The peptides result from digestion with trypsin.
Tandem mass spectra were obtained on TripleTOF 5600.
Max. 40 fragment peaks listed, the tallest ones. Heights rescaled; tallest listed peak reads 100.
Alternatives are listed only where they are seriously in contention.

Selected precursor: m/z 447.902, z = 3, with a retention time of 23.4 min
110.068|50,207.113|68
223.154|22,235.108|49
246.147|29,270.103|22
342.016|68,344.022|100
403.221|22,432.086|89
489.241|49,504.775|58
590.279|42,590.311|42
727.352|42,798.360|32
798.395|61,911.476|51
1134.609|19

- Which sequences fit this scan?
  SFVPLAHTNEAR [99%]

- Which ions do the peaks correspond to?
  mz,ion
489.241,y4
590.279,y5
727.352,y6
798.395,y7
911.476,y8
235.108,b2
207.113,a2

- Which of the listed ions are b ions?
  b2.

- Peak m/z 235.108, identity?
  That's b2 at m/z 235.108, in other words the first 2 residues (SF), charge 1+.

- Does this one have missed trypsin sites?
  It has none.

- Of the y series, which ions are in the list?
  y4, y5, y6, y7 and y8.